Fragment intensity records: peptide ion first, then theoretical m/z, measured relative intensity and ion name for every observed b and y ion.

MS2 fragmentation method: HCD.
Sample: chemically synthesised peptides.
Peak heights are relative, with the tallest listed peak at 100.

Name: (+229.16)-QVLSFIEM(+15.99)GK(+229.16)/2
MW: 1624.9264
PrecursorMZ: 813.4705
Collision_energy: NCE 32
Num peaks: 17
358.229 100 b1
376.276 20 y1
433.297 36 y2
457.297 92 b2
570.381 66 b3
580.333 13 y3
657.413 43 b4
709.375 17 y4
822.459 12 y5
917.566 35 b6
969.528 9 y6
1046.608 29 b7
1056.560 22 y7
1169.644 20 y8
1193.644 4 b8
1250.665 3 b9
1268.712 16 y9

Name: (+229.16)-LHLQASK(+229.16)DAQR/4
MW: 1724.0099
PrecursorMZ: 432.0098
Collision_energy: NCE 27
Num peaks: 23
175.119 14 y1
240.660 19 b2^2
297.202 6 b3^2
303.178 1 y2
343.254 12 b1
361.232 26 b4^2
374.215 15 y3
378.214 2 y8^3
396.750 4 b5^2
412.932 2 b7^3
415.909 10 y9^3
423.753 4 y5^2
451.275 15 b8^3
461.595 2 y10^3
467.269 22 y6^2
474.954 4 b9^3
480.313 69 b2
489.242 4 y4
502.788 100 y7^2
517.640 4 b10^3
566.817 66 y8^2
593.397 12 b3
623.359 12 y9^2

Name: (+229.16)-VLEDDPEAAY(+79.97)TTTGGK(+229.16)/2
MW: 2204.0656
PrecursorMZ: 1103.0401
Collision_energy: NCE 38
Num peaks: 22
329.239 61 b1
376.276 18 y1
433.297 16 y2
442.323 29 b2
490.319 31 y3
571.365 22 b3
591.366 20 y4
686.392 43 b4
692.414 15 y5
793.462 15 y6
801.419 100 b5
898.472 2 b6
1027.515 12 b7
1036.491 7 y7
1098.552 10 b8
1107.528 7 y8
1169.589 6 b9
1178.566 8 y9
1404.661 21 y11
1412.618 1 b10
1519.688 2 y12
1634.715 1 y13

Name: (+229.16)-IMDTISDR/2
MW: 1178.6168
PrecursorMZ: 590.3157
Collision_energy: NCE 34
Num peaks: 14
175.119 100 y1
290.146 4 y2
343.254 27 b1
377.178 3 y3
474.295 11 b2
490.262 3 y4
589.322 91 b3
591.310 94 y5
690.369 33 b4
706.337 7 y6
803.453 17 b5
837.377 24 y7
890.485 9 b6
1005.512 46 b7

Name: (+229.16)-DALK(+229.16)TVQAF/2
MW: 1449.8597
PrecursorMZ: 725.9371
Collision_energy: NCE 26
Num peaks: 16
166.086 2 y1
345.197 14 b1
365.182 5 y3
416.234 5 b2
443.792 10 b4^2
494.316 11 b5^2
529.318 7 b3
543.850 38 b6^2
607.879 93 b7^2
643.398 100 b8^2
886.576 4 b4
922.556 9 y6
987.624 3 b5
1035.640 4 y7
1086.692 9 b6
1106.677 13 y8

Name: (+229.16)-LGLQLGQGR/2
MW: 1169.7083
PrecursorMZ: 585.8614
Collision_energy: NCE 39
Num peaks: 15
175.119 48 y1
232.140 14 y2
343.254 49 b1
360.199 5 y3
400.276 44 b2
417.220 23 y4
513.360 61 b3
530.305 21 y5
641.418 100 b4
658.363 16 y6
754.502 25 b5
771.447 9 y7
811.524 24 b6
828.469 68 y8
939.582 11 b7

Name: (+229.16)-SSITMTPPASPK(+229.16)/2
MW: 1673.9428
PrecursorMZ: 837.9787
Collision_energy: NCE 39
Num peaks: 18
317.202 32 b1
376.276 26 y1
404.234 50 b2
413.255 7 y6^2
473.328 100 y2
517.318 41 b3
560.361 25 y3
618.366 56 b4
631.398 9 y4
728.450 26 y5
749.406 42 b5
825.503 62 y6
850.454 31 b6
926.551 7 y7
1057.591 2 y8
1115.597 1 b9
1158.639 3 y9
1202.629 1 b10

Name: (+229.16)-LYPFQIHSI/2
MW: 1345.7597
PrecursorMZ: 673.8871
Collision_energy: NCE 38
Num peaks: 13
110.071 100 immonium H
219.134 4 y2
343.254 25 b1
356.193 30 y3
469.277 2 y4
506.318 78 b2
564.824 5 b7^2
603.370 4 b3
608.340 6 b8^2
750.439 33 b4
841.457 2 y7
878.497 74 b5
991.581 29 b6

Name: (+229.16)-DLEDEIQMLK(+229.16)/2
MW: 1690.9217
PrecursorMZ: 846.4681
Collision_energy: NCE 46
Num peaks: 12
345.197 100 b1
376.276 34 y1
458.281 22 b2
489.360 14 y2
587.324 26 b3
620.400 9 y3
702.351 100 b4
748.459 4 y4
831.393 57 b5
861.543 1 y5
944.477 12 b6
1072.536 7 b7

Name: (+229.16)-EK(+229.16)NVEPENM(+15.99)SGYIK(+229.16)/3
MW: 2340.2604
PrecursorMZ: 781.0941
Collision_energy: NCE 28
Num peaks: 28
358.739 2 b2^2
359.213 4 b1
376.276 26 y1
415.760 4 b3^2
465.295 14 b4^2
489.360 20 y2
529.816 100 b5^2
578.342 7 b6^2
642.329 44 y9^2
652.423 9 y3
699.885 26 b8^2
706.850 1 y10^2
709.445 23 y4
716.471 1 b2
773.403 21 b9^2
796.477 27 y5
816.919 12 b10^2
830.514 3 b3
845.430 7 b11^2
926.961 9 b12^2
929.582 5 b4
943.512 4 y6
983.503 5 b13^2
992.035 2 y13^2
1057.555 6 y7
1058.625 25 b5
1186.598 1 y8
1283.650 9 y9

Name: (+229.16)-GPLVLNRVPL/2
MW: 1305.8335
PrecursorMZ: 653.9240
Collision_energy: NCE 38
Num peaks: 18
229.155 54 y2
287.192 28 b1
328.223 3 y3
384.244 3 b2
484.324 3 y4
490.316 100 b7^2
497.328 16 b3
539.850 19 b8^2
588.377 4 b9^2
596.397 36 b4
598.367 4 y5
709.481 12 b5
711.451 6 y6
810.520 4 y7
823.524 5 b6
923.604 2 y8
1020.656 9 y9
1078.693 4 b8

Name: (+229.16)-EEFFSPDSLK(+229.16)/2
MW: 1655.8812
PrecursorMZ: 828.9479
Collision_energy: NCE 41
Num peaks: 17
359.213 59 b1
376.276 63 y1
488.255 100 b2
489.360 16 y2
576.392 63 y3
635.324 62 b3
691.419 6 y4
782.392 35 b4
788.472 37 y5
869.424 23 b5
875.504 16 y6
1022.572 6 y7
1081.504 15 b7
1168.536 4 b8
1169.640 3 y8
1281.620 2 b9
1298.683 2 y9

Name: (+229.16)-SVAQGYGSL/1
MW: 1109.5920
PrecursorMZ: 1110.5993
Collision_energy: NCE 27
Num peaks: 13
317.202 19 b1
416.271 59 b2
439.219 2 y4
487.308 62 b3
496.240 3 y5
615.366 100 b4
624.299 8 y6
672.388 56 b5
695.336 7 y7
794.404 5 y8
835.451 86 b6
892.473 40 b7
979.505 53 b8

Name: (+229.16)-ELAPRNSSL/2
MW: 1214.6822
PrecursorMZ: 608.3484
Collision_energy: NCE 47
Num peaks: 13
132.102 10 y1
219.134 11 y2
359.213 73 b1
398.748 10 b5^2
420.209 6 y4
455.769 2 b6^2
472.297 73 b2
542.801 2 b8^2
543.334 100 b3
576.310 2 y5
673.363 11 y6
744.400 13 y7
857.484 11 y8